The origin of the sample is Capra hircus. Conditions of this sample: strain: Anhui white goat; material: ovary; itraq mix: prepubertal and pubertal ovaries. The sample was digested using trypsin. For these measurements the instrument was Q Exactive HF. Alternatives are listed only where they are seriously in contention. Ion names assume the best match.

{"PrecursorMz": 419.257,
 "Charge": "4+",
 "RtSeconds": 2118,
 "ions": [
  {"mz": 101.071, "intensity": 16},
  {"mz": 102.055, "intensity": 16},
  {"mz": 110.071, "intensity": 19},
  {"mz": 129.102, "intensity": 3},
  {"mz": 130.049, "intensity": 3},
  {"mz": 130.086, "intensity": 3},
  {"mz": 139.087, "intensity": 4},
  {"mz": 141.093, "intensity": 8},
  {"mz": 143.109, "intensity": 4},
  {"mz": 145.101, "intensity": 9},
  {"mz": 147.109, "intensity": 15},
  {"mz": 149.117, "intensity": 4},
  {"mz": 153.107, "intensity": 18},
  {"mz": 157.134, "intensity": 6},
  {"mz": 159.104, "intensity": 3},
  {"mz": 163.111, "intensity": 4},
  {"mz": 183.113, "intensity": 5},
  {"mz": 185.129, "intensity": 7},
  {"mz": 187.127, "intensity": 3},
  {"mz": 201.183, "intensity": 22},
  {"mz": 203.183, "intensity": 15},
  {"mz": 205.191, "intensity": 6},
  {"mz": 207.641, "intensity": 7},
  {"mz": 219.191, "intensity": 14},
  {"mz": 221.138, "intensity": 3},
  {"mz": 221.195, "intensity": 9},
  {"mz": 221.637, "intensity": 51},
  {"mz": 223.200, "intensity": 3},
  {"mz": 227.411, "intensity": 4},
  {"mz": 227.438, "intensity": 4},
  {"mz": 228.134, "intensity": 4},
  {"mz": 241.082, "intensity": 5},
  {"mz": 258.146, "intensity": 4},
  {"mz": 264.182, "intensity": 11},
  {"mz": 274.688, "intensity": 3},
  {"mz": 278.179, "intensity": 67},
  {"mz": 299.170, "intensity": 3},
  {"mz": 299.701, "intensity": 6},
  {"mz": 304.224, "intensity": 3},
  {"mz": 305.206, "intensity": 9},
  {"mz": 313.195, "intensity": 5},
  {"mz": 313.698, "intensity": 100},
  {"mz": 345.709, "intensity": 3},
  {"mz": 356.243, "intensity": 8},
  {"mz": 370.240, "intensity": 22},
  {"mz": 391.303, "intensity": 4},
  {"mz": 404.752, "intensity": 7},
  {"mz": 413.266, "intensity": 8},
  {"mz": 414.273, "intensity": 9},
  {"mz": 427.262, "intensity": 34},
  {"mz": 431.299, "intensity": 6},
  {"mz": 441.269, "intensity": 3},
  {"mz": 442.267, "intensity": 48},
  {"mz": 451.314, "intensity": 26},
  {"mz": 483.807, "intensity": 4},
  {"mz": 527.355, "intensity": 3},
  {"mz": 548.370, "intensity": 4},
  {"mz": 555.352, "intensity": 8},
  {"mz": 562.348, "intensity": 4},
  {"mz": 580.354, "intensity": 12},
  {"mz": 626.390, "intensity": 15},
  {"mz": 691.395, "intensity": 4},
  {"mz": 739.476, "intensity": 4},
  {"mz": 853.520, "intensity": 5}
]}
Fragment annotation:
- 451.314: y1
- 580.354: y2
- 442.267: b1
- 221.637: b1++
- 555.352: b2
- 278.179: b2++
- 626.390: b3
- 313.698: b3++
- 739.476: b4
- 370.240: b4++
- 853.520: b5
- 427.262: b5++
- 483.807: b6++
- 562.348: y2-H2O
- 691.395: y3-NH3
- 345.709: y3-H2O++
- 414.273: a1
- 527.355: a2
- 157.134: internal-LA-CO
- 185.129: internal-LA
- 228.134: internal-LN
- 299.170: internal-ALN
- 101.071: Imm-Q
- 102.055: Imm-E
- 110.071: Imm-H
Top candidate: [+304.2054]-HLALNLQEK[+304.2054] [confident]
Cleavages seen: 8 of 8; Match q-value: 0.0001; From protein: Structural maintenance of chromosomes protein (SMC1A, A0A452DY79); Protein positions: 681-689; Species: Capra hircus; Measured neutral mass: 1672.999 Da